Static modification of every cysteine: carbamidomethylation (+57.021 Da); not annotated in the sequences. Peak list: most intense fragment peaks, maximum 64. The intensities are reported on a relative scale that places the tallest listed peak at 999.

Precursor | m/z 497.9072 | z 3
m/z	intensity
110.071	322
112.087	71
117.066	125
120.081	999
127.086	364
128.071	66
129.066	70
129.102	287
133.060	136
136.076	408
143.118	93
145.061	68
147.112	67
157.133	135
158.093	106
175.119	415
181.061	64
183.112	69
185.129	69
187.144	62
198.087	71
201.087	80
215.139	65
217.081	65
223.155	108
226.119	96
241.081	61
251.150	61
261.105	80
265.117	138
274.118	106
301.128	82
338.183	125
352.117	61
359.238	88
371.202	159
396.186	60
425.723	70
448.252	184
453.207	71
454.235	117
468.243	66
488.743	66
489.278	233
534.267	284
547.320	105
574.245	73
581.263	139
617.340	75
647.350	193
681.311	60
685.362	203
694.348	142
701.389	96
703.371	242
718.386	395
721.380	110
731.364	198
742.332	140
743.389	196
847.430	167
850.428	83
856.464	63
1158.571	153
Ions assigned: 175.12: y1, 718.39: y6, 647.35: y5, 847.43: y7, 581.26: b10^2, 158.09: y1-17, 112.09: immonium R-17
Peptide candidates: {"EMAAELEARCGVR": 0.90}
Calculated mass: 1490.6970 Da; Bond coverage: 5 of 12; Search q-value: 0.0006; Observed mass: 1490.700 Da; Residues the ladder does not order: E1-L6, R9-C10, G11-V12

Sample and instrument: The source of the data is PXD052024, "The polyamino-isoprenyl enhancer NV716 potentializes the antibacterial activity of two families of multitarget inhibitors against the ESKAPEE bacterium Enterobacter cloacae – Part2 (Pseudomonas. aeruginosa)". Species: Pseudomonas aeruginosa BWHPSA046. Recorded for this sample: strain: PAO1; material: total cell lysate; extract: streptavidin enrichment of desthiobiotin-clicked proteins. Cleavage enzyme: trypsin. Data acquired on Q Exactive Plus. Charge deconvolution was applied to those fragments whose charge was readable.